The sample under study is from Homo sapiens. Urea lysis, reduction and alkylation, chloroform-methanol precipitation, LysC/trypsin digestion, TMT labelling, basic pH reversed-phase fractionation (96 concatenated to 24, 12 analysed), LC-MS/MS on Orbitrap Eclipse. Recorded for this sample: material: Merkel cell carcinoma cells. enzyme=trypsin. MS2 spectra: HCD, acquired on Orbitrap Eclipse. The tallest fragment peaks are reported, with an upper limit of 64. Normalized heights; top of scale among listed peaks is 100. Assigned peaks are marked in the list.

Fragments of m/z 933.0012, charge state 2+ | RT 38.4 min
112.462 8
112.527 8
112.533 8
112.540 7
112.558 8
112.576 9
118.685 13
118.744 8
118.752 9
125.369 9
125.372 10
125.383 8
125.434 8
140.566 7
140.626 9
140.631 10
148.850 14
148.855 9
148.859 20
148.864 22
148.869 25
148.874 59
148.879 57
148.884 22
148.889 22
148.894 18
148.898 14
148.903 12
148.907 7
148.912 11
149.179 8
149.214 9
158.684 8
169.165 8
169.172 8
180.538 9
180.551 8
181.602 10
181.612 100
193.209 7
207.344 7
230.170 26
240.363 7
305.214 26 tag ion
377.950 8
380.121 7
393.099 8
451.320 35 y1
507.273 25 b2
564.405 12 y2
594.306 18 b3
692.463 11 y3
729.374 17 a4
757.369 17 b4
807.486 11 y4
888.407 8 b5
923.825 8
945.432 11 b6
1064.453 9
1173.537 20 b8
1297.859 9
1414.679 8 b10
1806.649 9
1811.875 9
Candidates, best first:
* [+304.2071]-SDSYMGLDQIK[+304.2071]	99%
Modified residues: a TMTpro tag on the N-terminus and a TMTpro tag on K11
Formula: C69[13C]14H135N15[15N]4O26S
Calculated monoisotopic mass: 1863.9897 Da
Error: -1.0 ppm
Explained intensity: 23%
Bond coverage: 9 of 10
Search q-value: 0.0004
Protein match: Translocation protein SEC63 homolog (SEC63, Q9UGP8)
Location: 700-710
Taxon: Homo sapiens
Measured neutral mass: 1863.988 Da
Order not shown by the fragments: S1-D2